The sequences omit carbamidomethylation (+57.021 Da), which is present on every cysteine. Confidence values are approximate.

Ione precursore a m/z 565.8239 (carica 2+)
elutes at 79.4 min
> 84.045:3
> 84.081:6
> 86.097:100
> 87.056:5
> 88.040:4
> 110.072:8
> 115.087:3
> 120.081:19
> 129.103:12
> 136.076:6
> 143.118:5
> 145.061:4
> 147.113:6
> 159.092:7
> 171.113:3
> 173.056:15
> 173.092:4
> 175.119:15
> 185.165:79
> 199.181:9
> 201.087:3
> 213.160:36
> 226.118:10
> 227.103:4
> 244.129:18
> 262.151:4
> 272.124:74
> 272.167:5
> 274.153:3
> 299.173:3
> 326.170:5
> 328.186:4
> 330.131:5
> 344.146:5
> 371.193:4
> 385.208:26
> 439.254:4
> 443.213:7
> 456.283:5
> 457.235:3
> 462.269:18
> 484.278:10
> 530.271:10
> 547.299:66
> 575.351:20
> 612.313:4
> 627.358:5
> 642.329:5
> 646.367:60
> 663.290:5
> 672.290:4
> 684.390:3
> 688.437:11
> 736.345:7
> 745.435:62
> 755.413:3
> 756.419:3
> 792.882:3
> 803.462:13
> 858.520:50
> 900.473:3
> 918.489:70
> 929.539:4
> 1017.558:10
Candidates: {"LVDDLLSLSR": "99%"}
Intensity explained: 41%; Bond coverage: 9 of 9; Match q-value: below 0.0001; Measured neutral mass: 1129.633 Da; Residues whose order the peaks leave open: none
Ion assignments: 175.119 y1 +R, 262.151 y2 +S, 462.269 y4 +SL, 575.351 y5 +L, 688.437 y6 +L, 803.462 y7 +D, 918.489 y8 +D, 1017.558 y9 +V, 213.160 b2 +LV, 328.186 b3 +D, 443.213 b4 +D, 756.419 b7 +LLS, 900.473 y8-H2O, 185.165 a2, 330.131 internal-VDD, 344.146 internal-DDL, 86.097 L/I immonium, 88.040 D immonium

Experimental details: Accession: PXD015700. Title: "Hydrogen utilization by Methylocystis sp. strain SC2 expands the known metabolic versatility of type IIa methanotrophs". Sampled organism(s): Methylocystis hydrogenophila. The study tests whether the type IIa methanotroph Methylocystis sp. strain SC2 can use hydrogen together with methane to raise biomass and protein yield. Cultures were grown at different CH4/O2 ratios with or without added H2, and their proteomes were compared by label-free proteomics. Proteins were cut into peptides with trypsin. Instrument: Q Exactive.